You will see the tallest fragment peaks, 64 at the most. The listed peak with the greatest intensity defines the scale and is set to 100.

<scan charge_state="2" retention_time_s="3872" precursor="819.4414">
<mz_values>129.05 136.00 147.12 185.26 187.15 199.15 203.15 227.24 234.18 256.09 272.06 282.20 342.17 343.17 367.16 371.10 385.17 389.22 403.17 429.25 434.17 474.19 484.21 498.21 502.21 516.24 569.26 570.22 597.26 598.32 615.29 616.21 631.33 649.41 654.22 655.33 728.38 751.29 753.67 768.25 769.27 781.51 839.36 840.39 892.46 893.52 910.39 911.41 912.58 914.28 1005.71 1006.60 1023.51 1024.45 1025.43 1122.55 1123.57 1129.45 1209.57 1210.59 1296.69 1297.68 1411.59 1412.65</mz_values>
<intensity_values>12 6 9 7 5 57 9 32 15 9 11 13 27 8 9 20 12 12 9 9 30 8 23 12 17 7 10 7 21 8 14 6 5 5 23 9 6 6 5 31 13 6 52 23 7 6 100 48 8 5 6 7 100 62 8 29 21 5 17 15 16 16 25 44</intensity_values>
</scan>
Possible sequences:
#1 LLDSSVIAANGYSLSK (near certain, 99%)
Chemical formula: C72H120N18O25 | Theoretical neutral mass: 1636.8672 Da | Error: +0.6 ppm | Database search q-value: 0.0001 | Neutral mass: 1636.868 Da | Order not fixed by the main ion series: G11-Y12, S13-L14
What each peak is: 129.05 is y1-H2O, 136.00 is immonium Y, 147.12 is y1, 199.15 is a2, 227.24 is b2, 234.18 is y2, 342.17 is b3, 429.25 is b4, 434.17 is y4, 498.21 is b5-H2O, 516.24 is b5, 597.26 is y5 or b6-H2O, 615.29 is b6, 616.21 is b6 iso1, 654.22 is y6, 655.33 is y6 iso1, 728.38 is b7, 751.29 is y7-NH3, 768.25 is y7, 769.27 is y7 iso1, 781.51 is b8-H2O, 839.36 is y8, 840.39 is y8 iso1, 892.46 is y9-H2O, 910.39 is y9, 911.41 is y9 iso1, 1006.60 is y10-NH3, 1023.51 is y10, 1024.45 is y10 iso1, 1122.55 is y11, 1123.57 is y11 iso1, 1209.57 is y12, 1210.59 is y12 iso1, 1296.69 is y13, 1297.68 is y13 iso1, 1411.59 is y14

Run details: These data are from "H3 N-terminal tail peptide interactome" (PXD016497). Origin (species): Xenopus laevis. Enzymatic digestion was performed using trypsin. Spectra from Orbitrap Fusion, fragmentation method HCD. The fragment scans are low resolution (about ±0.5 m/z).